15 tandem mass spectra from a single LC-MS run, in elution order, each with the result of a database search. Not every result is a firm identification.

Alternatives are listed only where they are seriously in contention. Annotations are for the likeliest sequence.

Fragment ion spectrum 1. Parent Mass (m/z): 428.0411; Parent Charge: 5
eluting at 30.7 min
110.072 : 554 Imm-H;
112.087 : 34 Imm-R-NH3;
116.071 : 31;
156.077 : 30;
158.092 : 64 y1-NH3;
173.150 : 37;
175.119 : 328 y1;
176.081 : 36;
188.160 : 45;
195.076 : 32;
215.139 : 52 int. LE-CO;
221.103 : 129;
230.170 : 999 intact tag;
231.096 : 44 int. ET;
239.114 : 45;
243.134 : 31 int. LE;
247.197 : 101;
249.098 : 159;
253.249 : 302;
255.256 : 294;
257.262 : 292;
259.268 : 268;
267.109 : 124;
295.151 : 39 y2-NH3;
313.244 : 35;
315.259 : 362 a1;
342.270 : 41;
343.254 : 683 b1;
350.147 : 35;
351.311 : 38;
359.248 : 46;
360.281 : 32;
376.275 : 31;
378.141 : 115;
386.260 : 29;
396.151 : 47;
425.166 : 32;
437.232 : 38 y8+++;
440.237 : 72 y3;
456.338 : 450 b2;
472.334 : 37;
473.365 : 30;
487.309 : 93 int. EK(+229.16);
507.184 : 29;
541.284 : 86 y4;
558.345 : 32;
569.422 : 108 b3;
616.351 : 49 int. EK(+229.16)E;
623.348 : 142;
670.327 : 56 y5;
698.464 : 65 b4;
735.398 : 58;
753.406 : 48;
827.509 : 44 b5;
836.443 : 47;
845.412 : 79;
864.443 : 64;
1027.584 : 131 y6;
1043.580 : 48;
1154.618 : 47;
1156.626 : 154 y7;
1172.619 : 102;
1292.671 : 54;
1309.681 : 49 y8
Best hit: (+229.16)-ILLEEH(+15.99)EK(+229.16)ETQHR
How sure: 70%

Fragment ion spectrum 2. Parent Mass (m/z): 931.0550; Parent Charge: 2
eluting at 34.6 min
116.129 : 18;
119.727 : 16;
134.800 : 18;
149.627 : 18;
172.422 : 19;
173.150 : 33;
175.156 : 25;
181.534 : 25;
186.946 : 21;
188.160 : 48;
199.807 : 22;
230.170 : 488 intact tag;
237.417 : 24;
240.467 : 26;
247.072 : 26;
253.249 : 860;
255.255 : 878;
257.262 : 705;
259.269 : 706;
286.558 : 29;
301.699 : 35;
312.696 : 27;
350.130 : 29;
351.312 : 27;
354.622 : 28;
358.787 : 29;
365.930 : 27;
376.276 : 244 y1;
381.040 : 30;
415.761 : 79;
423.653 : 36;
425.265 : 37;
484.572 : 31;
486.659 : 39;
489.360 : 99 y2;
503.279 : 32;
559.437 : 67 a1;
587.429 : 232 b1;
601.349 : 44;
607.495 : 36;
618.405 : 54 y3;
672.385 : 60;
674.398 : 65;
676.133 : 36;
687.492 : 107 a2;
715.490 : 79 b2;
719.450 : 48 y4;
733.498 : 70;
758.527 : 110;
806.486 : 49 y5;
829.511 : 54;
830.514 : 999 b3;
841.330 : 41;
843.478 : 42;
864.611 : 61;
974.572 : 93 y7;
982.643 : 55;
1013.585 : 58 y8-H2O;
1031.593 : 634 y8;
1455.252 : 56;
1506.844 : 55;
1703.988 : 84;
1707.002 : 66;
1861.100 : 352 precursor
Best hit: (+229.16)-K(+229.16)QN(+0.98)GPASTEIK(+229.16)
How sure: 90%
Mods: a TMT 6/10/11-plex tag on the N-terminus, a TMT 6/10/11-plex tag on K1, deamidation on N3 and a TMT 6/10/11-plex tag on K11
Chemical formula: C73[13C]12H144N17[15N]3O25
Share of listed intensity explained: 42%

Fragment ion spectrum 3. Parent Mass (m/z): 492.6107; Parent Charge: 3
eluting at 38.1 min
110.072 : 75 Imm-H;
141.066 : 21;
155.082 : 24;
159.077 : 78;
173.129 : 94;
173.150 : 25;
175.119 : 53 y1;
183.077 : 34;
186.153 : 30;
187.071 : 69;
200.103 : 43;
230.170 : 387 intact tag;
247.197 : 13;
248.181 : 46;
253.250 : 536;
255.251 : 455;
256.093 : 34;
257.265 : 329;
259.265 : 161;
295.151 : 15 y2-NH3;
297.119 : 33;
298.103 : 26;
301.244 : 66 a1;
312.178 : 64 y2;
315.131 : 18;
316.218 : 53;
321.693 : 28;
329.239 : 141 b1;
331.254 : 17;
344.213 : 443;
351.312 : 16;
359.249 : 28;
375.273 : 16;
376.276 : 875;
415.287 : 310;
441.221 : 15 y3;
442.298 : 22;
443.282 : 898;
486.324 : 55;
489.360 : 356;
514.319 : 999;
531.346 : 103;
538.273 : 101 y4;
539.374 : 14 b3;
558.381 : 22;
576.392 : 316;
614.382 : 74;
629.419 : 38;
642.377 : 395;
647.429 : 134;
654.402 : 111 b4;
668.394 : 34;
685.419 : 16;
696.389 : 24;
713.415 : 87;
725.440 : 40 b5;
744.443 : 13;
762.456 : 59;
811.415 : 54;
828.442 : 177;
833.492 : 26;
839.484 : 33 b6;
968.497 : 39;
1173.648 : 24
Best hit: (+229.16)-VPLN(+0.98)ANVPEHR
How sure: 90%
Mods: a TMT 6/10/11-plex tag on the N-terminus and deamidation on N4
Chemical formula: C62[13C]4H107N18[15N]O19
Share of listed intensity explained: 12%

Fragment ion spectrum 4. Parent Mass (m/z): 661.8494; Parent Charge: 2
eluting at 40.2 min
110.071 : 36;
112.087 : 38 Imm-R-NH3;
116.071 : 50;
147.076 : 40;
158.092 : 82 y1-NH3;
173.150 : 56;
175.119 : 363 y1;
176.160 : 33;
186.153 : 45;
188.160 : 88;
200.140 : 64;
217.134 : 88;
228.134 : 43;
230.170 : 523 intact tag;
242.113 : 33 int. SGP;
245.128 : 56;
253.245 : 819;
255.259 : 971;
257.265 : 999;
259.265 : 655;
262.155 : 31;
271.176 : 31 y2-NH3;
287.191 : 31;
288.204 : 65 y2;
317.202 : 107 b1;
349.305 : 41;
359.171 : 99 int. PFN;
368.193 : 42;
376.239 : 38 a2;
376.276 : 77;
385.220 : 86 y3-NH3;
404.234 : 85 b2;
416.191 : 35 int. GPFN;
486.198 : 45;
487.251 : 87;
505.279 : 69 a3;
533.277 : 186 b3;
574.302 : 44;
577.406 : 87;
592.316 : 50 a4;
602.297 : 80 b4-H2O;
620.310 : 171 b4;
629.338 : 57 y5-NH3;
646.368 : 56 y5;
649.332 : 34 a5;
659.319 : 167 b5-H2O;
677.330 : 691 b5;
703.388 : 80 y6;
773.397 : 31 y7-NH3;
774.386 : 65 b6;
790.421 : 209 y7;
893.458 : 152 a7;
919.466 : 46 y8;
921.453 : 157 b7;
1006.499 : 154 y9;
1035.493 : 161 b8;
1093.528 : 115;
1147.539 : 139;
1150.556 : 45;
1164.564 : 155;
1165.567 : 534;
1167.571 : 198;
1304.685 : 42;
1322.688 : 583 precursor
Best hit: (+229.16)-SSESGPFNLR
How sure: 99%
Mods: a TMT 6/10/11-plex tag on the N-terminus
Chemical formula: C54[13C]4H92N15[15N]O19
Share of listed intensity explained: 45%

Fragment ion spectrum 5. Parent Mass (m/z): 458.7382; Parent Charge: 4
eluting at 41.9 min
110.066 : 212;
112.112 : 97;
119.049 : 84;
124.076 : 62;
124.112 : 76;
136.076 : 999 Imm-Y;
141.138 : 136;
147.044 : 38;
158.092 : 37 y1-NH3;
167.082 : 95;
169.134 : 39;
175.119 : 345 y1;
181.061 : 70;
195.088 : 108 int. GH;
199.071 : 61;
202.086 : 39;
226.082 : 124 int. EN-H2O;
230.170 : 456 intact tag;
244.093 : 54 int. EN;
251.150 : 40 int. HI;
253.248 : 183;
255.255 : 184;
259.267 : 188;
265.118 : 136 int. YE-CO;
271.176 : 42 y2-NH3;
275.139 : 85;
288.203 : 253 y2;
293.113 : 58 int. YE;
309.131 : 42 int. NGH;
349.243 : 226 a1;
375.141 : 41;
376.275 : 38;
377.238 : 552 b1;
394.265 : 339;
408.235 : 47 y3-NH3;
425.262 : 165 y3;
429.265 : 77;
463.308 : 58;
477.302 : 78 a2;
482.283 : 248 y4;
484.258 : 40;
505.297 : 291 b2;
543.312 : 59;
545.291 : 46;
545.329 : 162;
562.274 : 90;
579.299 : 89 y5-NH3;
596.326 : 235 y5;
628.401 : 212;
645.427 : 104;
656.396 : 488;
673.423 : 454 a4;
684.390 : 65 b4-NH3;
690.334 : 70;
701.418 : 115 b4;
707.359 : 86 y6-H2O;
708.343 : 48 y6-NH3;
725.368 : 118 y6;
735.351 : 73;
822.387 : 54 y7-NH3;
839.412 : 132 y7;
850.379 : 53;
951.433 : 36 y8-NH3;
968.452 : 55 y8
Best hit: (+229.16)-FQT(-18.01)LYENENGHIR
How sure: 85%
Mods: a TMT 6/10/11-plex tag on the N-terminus and dehydration on T3
Chemical formula: C79[13C]4H123N22[15N]O24
Share of listed intensity explained: 62%

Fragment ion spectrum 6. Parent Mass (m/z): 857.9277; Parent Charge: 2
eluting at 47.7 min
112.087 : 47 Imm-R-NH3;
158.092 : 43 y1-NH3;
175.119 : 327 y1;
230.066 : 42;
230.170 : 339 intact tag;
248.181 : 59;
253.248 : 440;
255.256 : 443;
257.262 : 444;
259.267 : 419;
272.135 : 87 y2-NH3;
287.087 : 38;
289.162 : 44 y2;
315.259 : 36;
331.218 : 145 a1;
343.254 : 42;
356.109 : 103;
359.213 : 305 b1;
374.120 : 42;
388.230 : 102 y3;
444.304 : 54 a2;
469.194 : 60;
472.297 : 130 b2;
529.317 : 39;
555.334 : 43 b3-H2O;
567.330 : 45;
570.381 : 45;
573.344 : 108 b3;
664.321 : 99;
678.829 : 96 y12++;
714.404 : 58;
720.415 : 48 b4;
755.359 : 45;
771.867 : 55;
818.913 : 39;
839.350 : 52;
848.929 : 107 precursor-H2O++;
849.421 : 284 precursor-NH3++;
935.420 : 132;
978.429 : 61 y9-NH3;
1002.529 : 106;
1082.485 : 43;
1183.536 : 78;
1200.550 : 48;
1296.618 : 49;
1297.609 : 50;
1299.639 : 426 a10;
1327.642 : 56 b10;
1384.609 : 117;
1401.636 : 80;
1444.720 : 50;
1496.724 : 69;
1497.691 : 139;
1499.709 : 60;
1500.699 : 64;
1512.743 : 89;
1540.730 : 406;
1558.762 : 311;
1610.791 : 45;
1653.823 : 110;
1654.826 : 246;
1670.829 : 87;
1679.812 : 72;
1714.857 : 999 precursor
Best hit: (+229.16)-ELTFPGSSQEVNR plus a sodium ion in place of a proton (+21.982 Da), site not determined
How sure: 90%

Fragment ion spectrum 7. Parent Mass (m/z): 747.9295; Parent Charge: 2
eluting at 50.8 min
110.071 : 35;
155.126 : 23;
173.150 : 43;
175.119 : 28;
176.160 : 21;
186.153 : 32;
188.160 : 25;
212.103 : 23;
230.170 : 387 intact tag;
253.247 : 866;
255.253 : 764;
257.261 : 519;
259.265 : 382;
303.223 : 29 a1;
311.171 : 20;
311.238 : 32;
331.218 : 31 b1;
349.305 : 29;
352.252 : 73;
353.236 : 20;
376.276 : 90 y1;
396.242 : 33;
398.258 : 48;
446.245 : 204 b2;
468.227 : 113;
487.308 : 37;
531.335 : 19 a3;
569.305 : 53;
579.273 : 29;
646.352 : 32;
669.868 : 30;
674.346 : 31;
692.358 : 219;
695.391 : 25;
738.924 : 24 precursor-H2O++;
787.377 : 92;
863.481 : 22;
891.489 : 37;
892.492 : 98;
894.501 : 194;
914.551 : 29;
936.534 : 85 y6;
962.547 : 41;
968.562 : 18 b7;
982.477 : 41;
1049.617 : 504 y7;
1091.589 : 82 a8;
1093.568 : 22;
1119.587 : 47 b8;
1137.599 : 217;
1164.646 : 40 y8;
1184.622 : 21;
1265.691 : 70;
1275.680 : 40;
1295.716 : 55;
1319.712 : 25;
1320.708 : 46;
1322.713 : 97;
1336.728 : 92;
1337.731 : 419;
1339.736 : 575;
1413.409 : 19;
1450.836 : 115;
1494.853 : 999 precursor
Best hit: (+229.16)-TDLPNVVEK(+229.16) with a sodium ion in place of a proton (+21.982 Da) (unlocalised)
How sure: 35%

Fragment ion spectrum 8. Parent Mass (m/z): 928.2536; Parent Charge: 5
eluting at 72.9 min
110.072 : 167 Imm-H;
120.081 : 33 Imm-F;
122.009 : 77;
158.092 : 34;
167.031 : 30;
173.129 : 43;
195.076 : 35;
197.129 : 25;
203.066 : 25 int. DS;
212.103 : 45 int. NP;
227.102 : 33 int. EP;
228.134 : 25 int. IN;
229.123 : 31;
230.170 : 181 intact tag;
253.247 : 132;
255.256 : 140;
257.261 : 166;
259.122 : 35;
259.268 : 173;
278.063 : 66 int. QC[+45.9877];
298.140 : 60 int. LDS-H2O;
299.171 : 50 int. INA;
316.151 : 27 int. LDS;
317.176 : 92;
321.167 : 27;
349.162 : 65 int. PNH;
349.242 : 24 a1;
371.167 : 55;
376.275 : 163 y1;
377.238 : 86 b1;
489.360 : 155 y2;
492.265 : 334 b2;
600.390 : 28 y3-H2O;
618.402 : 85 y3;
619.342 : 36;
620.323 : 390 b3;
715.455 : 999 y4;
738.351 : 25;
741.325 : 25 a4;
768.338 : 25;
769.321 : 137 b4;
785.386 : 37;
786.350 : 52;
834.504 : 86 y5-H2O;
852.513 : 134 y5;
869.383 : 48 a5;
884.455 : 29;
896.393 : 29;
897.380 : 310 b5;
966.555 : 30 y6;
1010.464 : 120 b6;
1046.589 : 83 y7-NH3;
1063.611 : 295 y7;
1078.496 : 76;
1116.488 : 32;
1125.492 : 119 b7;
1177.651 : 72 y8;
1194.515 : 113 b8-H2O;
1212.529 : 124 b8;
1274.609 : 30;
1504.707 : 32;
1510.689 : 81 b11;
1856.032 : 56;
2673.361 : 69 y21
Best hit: [+229.1629]-FN[+0.9840]QC[+45.9877]QLDSINALEPDHRVESEAGLTETWNPNHPELK[+229.1629]
How sure: 90%

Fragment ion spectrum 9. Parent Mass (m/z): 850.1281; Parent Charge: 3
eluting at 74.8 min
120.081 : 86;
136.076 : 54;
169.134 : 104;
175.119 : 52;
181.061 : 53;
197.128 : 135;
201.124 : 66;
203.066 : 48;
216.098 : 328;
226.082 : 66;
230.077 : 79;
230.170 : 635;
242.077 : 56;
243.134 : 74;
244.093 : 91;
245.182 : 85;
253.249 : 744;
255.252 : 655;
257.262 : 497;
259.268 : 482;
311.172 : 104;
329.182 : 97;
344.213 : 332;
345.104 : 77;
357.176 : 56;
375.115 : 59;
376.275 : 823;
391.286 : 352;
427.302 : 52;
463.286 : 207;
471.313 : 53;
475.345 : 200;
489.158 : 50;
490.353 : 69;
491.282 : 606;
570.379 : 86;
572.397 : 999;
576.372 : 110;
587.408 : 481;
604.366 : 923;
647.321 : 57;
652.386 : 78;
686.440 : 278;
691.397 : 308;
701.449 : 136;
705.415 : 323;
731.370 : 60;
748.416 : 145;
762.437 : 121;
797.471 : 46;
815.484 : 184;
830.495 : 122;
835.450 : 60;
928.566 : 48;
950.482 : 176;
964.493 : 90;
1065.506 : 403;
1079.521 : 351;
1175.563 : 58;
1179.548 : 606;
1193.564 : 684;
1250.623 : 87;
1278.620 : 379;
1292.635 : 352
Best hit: no confident match

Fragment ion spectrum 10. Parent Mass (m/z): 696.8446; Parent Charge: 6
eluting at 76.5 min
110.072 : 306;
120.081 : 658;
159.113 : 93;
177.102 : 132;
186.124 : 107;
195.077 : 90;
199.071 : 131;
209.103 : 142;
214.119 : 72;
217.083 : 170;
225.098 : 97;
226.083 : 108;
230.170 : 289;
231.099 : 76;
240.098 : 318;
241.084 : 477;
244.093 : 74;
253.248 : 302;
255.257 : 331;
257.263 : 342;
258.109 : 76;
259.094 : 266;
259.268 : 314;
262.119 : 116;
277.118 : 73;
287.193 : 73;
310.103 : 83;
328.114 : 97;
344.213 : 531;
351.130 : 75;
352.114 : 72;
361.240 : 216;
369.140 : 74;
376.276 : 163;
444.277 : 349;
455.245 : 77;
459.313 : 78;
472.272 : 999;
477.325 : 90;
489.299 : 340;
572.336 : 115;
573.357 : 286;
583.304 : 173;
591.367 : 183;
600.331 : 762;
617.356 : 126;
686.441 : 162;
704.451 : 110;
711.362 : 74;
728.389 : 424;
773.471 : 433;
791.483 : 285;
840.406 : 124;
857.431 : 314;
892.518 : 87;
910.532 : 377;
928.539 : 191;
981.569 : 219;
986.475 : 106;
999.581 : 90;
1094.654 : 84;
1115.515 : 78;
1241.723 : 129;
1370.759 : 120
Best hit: unassigned

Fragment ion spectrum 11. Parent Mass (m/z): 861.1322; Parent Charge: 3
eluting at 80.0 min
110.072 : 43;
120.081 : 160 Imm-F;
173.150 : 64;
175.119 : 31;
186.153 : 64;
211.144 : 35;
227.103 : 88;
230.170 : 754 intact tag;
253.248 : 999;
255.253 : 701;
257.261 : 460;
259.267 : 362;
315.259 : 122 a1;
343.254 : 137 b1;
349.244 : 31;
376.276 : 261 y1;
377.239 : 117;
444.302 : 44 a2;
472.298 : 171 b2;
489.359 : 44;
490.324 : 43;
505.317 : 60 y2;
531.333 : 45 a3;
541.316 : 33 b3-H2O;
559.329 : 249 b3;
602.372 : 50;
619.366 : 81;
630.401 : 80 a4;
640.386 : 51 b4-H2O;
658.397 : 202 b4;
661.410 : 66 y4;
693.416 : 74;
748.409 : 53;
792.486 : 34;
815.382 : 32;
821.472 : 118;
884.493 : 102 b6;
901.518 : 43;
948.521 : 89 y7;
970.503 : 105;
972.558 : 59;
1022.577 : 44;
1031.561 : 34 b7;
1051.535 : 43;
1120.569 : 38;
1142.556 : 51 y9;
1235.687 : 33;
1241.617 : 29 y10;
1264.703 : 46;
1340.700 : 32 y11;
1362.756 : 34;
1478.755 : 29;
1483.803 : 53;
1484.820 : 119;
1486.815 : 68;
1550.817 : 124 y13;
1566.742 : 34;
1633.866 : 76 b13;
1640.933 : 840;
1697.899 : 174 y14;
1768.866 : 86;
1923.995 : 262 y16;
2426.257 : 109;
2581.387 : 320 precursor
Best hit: (+229.16)-IESVPEFPLVVGDSAEGVEK(+229.16) + a sodium ion in place of a proton (+21.982 Da) (site open)
How sure: 90%

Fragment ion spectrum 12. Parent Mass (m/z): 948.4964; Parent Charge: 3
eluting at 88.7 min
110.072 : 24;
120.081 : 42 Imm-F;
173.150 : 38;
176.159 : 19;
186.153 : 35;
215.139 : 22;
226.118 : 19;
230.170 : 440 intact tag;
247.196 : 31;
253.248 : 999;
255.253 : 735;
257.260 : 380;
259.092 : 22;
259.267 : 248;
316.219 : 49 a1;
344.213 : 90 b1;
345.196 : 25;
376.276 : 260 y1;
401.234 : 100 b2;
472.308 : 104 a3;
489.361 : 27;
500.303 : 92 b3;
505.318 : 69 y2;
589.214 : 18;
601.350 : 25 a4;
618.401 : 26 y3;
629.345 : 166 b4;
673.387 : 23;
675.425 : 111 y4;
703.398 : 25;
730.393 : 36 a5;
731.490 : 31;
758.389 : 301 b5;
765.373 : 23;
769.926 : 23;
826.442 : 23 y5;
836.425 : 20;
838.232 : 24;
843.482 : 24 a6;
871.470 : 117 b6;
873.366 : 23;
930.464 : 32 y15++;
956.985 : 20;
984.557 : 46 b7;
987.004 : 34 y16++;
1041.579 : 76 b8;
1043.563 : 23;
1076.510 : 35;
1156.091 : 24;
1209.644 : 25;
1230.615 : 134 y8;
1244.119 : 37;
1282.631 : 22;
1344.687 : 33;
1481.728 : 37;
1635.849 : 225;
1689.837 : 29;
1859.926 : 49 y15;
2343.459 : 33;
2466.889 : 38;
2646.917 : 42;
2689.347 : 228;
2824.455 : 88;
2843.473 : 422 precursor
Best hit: (+229.16)-NGVEEILGLGSLSDFEQEGLEK(+229.16) + a sodium ion in place of a proton (+21.982 Da) (site open)
How sure: 90%

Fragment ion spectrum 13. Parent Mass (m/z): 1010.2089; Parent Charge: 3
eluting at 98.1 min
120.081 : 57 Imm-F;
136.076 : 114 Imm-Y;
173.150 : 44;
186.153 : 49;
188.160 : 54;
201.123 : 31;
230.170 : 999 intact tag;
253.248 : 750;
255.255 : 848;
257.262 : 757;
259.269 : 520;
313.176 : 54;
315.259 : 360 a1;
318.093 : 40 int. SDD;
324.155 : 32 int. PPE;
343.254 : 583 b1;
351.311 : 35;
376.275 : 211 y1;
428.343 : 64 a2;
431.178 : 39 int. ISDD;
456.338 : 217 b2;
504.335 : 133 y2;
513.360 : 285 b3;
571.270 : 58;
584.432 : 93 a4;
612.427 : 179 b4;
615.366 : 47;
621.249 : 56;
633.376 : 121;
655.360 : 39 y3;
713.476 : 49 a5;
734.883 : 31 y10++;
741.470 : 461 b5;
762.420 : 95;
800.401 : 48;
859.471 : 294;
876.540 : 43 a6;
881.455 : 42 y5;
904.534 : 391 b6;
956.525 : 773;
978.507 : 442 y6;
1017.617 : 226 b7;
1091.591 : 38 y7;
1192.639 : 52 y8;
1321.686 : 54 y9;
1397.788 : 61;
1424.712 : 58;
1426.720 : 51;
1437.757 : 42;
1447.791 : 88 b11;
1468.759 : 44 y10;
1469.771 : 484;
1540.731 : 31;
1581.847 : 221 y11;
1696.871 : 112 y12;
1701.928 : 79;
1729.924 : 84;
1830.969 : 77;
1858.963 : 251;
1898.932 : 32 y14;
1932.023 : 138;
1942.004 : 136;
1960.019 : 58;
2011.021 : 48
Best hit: (+229.16)-LIGVEYIISDDIFETLPPEEQK(+229.16) with a sodium ion in place of a proton (+21.982 Da) (unlocalised)
How sure: 90%

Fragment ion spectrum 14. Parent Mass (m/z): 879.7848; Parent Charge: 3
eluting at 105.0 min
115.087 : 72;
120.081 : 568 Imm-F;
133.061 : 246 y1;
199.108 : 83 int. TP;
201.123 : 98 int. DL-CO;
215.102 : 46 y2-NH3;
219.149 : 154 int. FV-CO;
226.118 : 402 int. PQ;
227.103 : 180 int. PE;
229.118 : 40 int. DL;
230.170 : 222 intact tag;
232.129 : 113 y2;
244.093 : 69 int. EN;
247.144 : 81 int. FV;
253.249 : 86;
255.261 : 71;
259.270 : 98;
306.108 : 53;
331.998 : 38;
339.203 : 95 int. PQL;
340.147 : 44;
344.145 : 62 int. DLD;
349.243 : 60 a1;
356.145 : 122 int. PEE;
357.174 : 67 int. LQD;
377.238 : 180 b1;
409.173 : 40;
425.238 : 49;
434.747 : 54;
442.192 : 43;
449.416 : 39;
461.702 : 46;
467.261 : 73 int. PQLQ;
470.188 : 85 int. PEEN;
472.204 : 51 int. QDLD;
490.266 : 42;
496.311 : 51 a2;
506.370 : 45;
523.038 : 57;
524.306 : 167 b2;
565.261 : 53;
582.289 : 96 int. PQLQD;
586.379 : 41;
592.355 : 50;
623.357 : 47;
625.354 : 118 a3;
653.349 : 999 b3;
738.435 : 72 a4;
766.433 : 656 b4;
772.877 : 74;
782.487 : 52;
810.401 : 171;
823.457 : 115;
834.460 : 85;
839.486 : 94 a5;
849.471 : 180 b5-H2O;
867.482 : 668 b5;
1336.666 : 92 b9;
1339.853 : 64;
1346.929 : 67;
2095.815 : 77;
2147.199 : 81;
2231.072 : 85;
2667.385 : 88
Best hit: (+229.16)-FFEITPEENPQLQDLDIFVN
How sure: 90%
Mods: a TMT 6/10/11-plex tag on the N-terminus
Chemical formula: C119[13C]4H182N25[15N]O38
Share of listed intensity explained: 76%

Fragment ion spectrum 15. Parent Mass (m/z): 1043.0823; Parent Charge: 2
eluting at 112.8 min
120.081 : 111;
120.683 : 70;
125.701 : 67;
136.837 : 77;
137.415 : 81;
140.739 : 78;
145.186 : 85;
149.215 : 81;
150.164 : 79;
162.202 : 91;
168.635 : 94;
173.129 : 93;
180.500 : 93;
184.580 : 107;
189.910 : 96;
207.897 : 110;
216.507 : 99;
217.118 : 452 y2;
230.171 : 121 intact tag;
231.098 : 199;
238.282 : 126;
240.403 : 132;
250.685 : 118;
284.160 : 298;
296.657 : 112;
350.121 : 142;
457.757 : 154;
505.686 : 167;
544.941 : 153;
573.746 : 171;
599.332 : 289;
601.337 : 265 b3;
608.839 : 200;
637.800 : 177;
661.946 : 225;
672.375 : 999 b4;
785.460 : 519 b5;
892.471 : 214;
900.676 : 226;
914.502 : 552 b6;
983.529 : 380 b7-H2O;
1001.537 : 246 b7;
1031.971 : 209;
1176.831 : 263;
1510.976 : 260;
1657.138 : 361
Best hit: (+229.16)-LEEAIESLTEAIILNPT
How sure: 80%

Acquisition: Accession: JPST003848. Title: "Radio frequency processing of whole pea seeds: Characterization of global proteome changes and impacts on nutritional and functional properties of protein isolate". The origin of the sample is Lathyrus oleraceus subsp. oleraceus. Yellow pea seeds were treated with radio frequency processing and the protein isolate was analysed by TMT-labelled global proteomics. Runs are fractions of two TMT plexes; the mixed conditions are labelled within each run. The sample: material: seed protein isolate. For digestion, trypsin was used. Tandem mass spectra were obtained on Q Exactive.